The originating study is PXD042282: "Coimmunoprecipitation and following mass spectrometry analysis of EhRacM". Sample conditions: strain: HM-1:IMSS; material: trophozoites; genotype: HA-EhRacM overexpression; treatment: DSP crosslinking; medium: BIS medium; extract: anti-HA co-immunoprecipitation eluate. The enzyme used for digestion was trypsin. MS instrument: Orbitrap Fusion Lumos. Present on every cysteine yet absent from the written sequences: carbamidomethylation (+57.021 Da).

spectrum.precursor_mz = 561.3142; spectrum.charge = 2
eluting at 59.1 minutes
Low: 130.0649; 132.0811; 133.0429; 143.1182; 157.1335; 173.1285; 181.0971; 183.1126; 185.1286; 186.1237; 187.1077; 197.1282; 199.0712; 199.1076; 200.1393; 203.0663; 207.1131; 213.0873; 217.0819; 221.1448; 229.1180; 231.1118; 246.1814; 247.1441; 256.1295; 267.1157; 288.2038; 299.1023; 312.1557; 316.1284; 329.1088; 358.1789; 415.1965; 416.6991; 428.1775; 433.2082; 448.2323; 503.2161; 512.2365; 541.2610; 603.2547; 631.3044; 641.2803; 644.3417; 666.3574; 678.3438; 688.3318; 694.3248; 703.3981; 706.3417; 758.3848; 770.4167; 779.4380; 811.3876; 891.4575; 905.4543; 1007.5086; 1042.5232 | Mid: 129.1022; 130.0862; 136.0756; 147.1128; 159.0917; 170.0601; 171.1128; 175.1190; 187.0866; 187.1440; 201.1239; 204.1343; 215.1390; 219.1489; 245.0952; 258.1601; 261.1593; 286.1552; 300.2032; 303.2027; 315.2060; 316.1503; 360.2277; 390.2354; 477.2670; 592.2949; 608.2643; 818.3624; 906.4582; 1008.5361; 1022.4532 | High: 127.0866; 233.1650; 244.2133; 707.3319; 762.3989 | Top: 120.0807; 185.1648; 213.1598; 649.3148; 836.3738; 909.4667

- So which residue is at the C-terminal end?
  The residue is lysine (K).

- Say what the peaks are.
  {"y(1)": 147.1128, "y(2)": 204.1343, "y(3)": 303.2027, "y(4)": 390.2354, "y(5)": 477.2670, "y(6)": 592.2949, "y(7)": 649.3148, "y(8)": 762.3989, "y(9)": 909.4667, "y(10)": 1008.5361, "b(2)": 213.1598, "b(3)": 360.2277, "y(1)-18": 129.1022, "y(1)-17": 130.0862, "y(2)-18": 186.1237, "y(2)-17": 187.1077, "y(7)-18": 631.3044, "y(9)-18": 891.4575, "a(2)": 185.1648, "LG-28 internal": 143.1182, "LG internal": 171.1128, "DS internal": 203.0663, "VF-28 internal": 219.1489, "FL-28 internal": 233.1650, "VF internal": 247.1441, "FL internal": 261.1593, "FLGD internal": 433.2082, "imm F": 120.0807}

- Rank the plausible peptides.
  IVFLGDSSVGK
Posterior probability: 99%
Alternative assignments: none close

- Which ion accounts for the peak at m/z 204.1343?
  That's y(2) at m/z 204.1343, in other words the last 2 residues (GK), charge 1+.

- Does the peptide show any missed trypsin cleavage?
  Zero missed sites.